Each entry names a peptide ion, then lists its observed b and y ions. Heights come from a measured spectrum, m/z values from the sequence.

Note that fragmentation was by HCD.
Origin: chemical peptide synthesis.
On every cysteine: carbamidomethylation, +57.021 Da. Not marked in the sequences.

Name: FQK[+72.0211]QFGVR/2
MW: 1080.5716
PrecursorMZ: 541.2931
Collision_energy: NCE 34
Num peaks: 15
175.119 15 y1
274.187 4 y2
276.134 16 b2
303.672 1 y5²⁺
331.209 16 y3
403.730 3 y6²⁺
467.759 2 y7²⁺
476.250 10 b3
478.277 29 y4
604.309 1 b4
606.336 42 y5
751.377 1 b5
806.452 100 y6
907.467 1 b7
934.510 12 y7

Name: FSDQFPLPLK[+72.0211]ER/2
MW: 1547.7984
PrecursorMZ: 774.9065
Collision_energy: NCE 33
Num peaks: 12
175.119 19 y1
235.108 17 b2
304.162 2 y2
350.135 5 b3
478.193 12 b4
504.278 6 y3
625.262 3 b5
701.372 7 y11²⁺
714.414 29 y5
827.499 5 y6
924.551 100 y7
1071.620 19 y8

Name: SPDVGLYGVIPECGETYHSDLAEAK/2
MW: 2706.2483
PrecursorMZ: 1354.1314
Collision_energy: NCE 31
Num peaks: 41
147.113 1 y1
185.092 3 b2
218.150 4 y2
300.119 22 b3
347.193 5 y3
399.187 14 b4
418.230 8 y4
456.209 16 b5
531.314 8 y5
569.293 34 b6
646.341 11 y6
732.356 23 b7
733.373 18 y7
789.378 19 b8
853.870 12 y15²⁺
870.432 26 y8
888.446 50 b9
910.412 6 y16²⁺
988.457 3 y18²⁺
1001.530 32 b10
1033.495 7 y9
1069.989 4 y19²⁺
1098.583 1 b11
1126.531 1 y20²⁺
1134.543 6 y10
1145.520 1 b21²⁺
1155.041 5 y21²⁺
1204.576 3 y22²⁺
1227.626 1 b12
1245.560 2 b23²⁺
1262.089 1 y23²⁺
1263.585 1 y11
1320.607 3 y12
1387.656 1 b13
1480.637 3 y13
1573.720 1 b15
1609.680 4 y14
1706.733 100 y15
1819.817 20 y16
1918.885 1 y17
1975.907 12 y18

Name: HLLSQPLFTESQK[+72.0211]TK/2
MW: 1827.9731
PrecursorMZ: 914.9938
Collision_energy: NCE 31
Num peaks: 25
147.113 31 y1
248.160 9 y2
251.150 100 b2
364.234 18 b3
395.235 1 b7²⁺
448.277 5 y3
451.266 12 b4
468.769 2 b8²⁺
576.335 1 y4
579.325 19 b5
663.367 13 y5
676.378 2 b6
733.380 1 y12²⁺
789.462 4 b7
792.410 9 y6
893.457 11 y7
936.530 3 b8
1040.526 12 y8
1153.610 9 y9
1250.663 34 y10
1378.721 5 y11
1381.711 2 b12
1465.753 16 y12
1578.837 25 y13
1691.921 3 y14

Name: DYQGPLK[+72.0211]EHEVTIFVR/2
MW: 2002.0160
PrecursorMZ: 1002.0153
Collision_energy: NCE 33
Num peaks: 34
175.119 32 y1
274.187 10 y2
279.098 14 b2
407.156 10 b3
421.256 36 y3
464.178 14 b4
500.782 5 y8²⁺
534.340 14 y4
561.230 3 b5
635.388 33 y5
665.362 22 y10²⁺
674.314 4 b6
721.904 4 y11²⁺
734.456 34 y6
770.430 45 y12²⁺
798.941 60 y13²⁺
862.970 4 y14²⁺
863.499 39 y7
874.430 5 b7
944.502 14 y15²⁺
1000.557 86 y8
1003.473 3 b8
1129.600 100 y9
1140.532 5 b9
1269.575 8 b10
1329.716 46 y10
1368.643 6 b11
1442.800 15 y11
1469.691 4 b12
1539.853 29 y12
1582.775 2 b13
1596.874 45 y13
1724.933 2 y14
1828.912 2 b15

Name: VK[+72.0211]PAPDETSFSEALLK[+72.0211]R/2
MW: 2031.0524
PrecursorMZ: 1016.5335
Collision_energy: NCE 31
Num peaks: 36
175.119 13 y1
300.192 100 b2
375.235 10 y2
397.245 5 b3
468.282 17 b4
488.319 10 y3
518.295 1 y8²⁺
565.334 1 b5
601.403 5 y4
616.296 1 b11²⁺
672.440 10 y5
676.856 1 y11²⁺
680.361 1 b6
680.817 1 b12²⁺
782.896 73 y13²⁺
801.483 5 y6
809.404 2 b7
818.415 10 y14²⁺
866.941 82 y15²⁺
888.515 14 y7
910.452 1 b8
966.999 8 y16²⁺
997.484 1 b9
1035.583 10 y8
1122.615 12 y9
1144.552 1 b10
1223.663 11 y10
1231.584 1 b11
1352.706 6 y11
1360.627 1 b12
1467.733 4 y12
1544.748 1 b14
1564.785 34 y13
1635.822 2 y14
1657.832 1 b15
1732.875 46 y15

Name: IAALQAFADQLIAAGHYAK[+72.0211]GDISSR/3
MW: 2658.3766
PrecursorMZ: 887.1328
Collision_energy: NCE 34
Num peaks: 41
175.119 11 y1
185.128 87 b2
256.166 100 b3
262.151 4 y2
349.183 10 y3
369.250 10 b4
462.267 36 y4
497.308 5 b5
568.345 5 b6
577.294 4 y5
603.299 6 y10²⁺
631.810 4 y11²⁺
634.315 21 y6
667.328 7 y12²⁺
702.847 14 y13²⁺
759.389 20 y14²⁺
815.931 7 y15²⁺
834.432 16 y7
879.960 8 y16²⁺
901.478 2 b9
905.469 28 y8
913.483 1 b18²⁺
937.474 13 y17²⁺
972.992 21 y18²⁺
1029.536 3 b10
1046.526 30 y19²⁺
1068.532 35 y9
1082.045 32 y20²⁺
1146.074 10 y21²⁺
1202.616 3 y22²⁺
1205.591 21 y10
1238.135 3 y23²⁺
1262.612 59 y11
1273.654 1 y24²⁺
1333.650 50 y12
1404.687 80 y13
1517.771 36 y14
1630.855 10 y15
1758.913 2 y16
1873.940 3 y17
1944.977 2 y18